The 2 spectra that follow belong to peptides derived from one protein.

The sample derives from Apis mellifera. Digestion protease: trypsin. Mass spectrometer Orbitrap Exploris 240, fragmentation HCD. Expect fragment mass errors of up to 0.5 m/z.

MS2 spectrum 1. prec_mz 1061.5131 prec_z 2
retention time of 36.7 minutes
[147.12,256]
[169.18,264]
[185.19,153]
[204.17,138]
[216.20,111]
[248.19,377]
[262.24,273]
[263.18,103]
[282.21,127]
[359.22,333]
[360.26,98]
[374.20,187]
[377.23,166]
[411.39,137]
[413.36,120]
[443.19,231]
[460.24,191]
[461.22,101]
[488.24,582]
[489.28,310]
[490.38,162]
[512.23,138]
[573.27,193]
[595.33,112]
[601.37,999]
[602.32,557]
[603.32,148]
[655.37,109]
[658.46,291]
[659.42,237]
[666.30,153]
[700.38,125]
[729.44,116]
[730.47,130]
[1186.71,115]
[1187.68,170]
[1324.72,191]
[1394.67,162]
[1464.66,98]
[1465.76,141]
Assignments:
147.12 → y1 +K
248.19 → y2 +T
377.23 → y3 +E
490.38 → y4 +I
658.46 → y6 +PA
729.44 → y7 +A
1186.71 → y12
374.20 → b3 +[Gln->pyro-Glu]-QDF
488.24 → b4 +N
601.37 → b5 +L
700.38 → b6 +V
1464.66 → b14
359.22 → y3-H2O
460.24 → a4
573.27 → a5
Suggested sequence: [Gln->pyro-Glu]-QDFNLVVHGGNNDAPAIETK
Match probability: 99%
Other possibilities: none close

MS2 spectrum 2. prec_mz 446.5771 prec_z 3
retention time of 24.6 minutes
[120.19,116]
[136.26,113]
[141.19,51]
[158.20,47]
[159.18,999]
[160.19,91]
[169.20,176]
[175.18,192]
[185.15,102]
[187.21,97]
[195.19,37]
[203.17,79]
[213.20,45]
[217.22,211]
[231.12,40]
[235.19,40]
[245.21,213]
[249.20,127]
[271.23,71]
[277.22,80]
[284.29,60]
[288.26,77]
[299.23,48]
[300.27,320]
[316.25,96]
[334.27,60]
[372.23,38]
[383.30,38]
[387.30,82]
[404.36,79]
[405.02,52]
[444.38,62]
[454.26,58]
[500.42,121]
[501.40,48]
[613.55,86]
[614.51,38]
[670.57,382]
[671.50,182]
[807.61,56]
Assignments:
175.18 → y1 +R
288.26 → y2 +I
387.30 → y3 +V
500.42 → y4 +L
613.55 → y5 +L
670.57 → y6 +G
807.61 → y7 +H
404.36 → y7^2
187.21 → b2 +SV
158.20 → y1-NH3
271.23 → y2-NH3
169.20 → b2-H2O
159.18 → a2
501.40 → y4 isotope
614.51 → y5 isotope
671.50 → y6 isotope
Suggested sequence: SVDDNHGLLVIR
Match probability: 99%
Other possibilities: none close

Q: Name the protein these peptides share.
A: Basement membrane-specific heparan sulfate proteoglycan core protein isoform X32 (LOC409722, A0A7M7MMJ1).